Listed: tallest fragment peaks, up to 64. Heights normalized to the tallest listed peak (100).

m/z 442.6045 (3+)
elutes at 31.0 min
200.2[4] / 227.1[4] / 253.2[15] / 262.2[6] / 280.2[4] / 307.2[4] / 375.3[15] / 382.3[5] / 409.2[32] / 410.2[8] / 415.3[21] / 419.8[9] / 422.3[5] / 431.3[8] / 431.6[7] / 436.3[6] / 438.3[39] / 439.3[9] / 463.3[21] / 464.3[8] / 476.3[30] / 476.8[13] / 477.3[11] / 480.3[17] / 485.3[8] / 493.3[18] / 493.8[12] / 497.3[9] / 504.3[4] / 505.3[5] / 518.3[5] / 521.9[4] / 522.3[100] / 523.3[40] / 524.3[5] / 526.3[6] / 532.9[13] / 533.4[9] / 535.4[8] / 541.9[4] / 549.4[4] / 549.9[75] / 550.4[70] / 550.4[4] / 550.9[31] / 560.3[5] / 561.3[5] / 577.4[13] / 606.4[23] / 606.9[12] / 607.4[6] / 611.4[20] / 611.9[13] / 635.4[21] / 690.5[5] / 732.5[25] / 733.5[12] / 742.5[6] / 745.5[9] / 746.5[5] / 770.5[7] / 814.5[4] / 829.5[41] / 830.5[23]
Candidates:
1. NLLRPPIISRF (99%)
Mods: none | Formula: C62H104N18O14 | Precursor error: -4.7 ppm | Bond coverage: 8 of 10 | From protein: Retinoschisin (RS1, O15537) | Precursor neutral mass: 1324.792 Da | Stretches of unproven order: S9-F11
Fragment annotation:
  200.2 a2
  409.2 y3
  410.2 y3 M+1
  415.3 y7^2
  480.3 b4-NH3
  493.3 y8^2
  497.3 b4
  504.3 y4-H2O
  505.3 y4-NH3
  522.3 y4
  523.3 y4 M+1
  549.9 y9^2
  577.4 b5-NH3
  606.4 y10^2
  635.4 y5
  732.5 y6
  733.5 y6 M+1
  829.5 y7
  830.5 y7 M+1

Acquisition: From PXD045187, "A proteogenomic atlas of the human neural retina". Source organism: Homo sapiens. Retina homogenised, reduced/alkylated, in-solution digestion with trypsin, chymotrypsin or LysC+AspN; Evosep One C18 (30 samples/day), timsTOF Pro 2, positive mode dda-PASEF. Experimental condition: material: neural retina; clinical group: healthy (no visual impairment). Enzymatic digestion was performed using chymotrypsin. Source instrument: timsTOF Pro 2. MS2 resolution: low (0.5 m/z tolerance).